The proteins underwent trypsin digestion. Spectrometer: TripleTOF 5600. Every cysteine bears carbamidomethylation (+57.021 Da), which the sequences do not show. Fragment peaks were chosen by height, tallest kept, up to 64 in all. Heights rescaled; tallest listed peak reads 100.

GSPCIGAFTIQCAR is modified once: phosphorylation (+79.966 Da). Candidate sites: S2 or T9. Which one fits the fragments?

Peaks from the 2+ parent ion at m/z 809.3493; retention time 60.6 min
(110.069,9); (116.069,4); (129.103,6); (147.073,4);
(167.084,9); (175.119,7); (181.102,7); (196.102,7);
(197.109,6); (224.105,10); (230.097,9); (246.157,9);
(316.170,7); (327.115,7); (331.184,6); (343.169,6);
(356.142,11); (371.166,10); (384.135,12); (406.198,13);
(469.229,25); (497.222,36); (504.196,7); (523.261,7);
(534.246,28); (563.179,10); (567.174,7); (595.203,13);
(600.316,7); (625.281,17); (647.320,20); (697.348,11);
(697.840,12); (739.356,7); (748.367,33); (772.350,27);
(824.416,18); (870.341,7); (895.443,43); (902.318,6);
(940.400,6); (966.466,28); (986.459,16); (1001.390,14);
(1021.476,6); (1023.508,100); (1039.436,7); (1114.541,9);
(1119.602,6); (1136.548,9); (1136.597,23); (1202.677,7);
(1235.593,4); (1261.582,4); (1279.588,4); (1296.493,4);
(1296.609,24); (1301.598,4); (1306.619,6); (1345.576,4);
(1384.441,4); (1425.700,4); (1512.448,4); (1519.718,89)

Localized to S2: GS(+79.97)PCIGAFTIQCAR. The signal assigned to y(6) at 748.367, y(7) at 895.443 and y(9) at 1023.508 is compatible with S2 and not with T9.

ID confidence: 99%
Explained peaks: 175.119 y(1), 224.105 b(3)-H3PO4, 246.157 y(2), 384.135 b(4)-H3PO4, 497.222 b(5)-H3PO4, 534.246 y(4), 595.203 b(5), 625.281 b(7)-H3PO4, 647.320 y(5), 697.348 y(12)++, 748.367 y(6), 772.350 b(8)-H3PO4, 895.443 y(7), 966.466 y(8), 986.459 b(10)-H3PO4, 1023.508 y(9), 1114.541 b(11)-H3PO4, 1136.597 y(10), 1279.588 y(11)-NH3, 1296.609 y(11)